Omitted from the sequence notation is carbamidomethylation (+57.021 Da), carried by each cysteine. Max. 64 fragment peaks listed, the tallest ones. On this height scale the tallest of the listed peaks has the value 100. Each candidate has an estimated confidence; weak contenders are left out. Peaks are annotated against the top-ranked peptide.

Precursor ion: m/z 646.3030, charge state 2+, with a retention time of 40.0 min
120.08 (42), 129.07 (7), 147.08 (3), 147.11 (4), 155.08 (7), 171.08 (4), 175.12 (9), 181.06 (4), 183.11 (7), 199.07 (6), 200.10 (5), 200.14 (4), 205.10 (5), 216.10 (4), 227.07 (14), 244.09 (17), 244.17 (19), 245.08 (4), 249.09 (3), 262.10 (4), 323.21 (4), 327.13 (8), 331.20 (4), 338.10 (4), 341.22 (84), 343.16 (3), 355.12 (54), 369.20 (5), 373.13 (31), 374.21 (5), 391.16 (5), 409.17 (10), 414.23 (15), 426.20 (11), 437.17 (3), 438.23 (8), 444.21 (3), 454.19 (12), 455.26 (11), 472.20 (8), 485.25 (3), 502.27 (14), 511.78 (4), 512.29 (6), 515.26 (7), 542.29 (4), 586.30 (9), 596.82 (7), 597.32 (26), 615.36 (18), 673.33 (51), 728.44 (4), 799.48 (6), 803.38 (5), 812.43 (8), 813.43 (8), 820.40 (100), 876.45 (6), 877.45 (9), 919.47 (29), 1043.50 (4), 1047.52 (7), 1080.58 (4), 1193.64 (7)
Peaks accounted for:
120.08	F immonium
147.11	y1
216.10	internal DQ-CO
227.07	b2-H2O
244.09	internal DQ
244.17	y2
245.08	b2
323.21	y3-H2O
341.22	y3
343.16	internal DQV
355.12	b3-H2O
373.13	b3
438.23	y4-NH3
444.21	a4
454.19	b4-H2O
455.26	y4
472.20	b4
515.26	y9-H2O(2+)
586.30	y5
673.33	y6
803.38	y7-NH3
820.40	y7
919.47	y8
1047.52	y9
Plausible peptides:
- EDQVFSMNPPK: almost certain
Modifications: none
Calculated monoisotopic mass: 1290.5914 Da
Share of listed intensity explained: 66%
Cleavages seen: 9 of 10
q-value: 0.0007
Protein match: Myosin-4 (Myh4, Q29RW1)
Observed mass: 1290.591 Da
Stretches of unproven order: E1-D2

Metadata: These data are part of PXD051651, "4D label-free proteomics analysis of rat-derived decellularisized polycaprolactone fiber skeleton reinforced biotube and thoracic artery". Organism(s): Rattus norvegicus. Sample conditions: material: decellularized polycaprolactone fiber reinforced biotube. Cleavage enzyme: trypsin. Acquired on Orbitrap Fusion with HCD.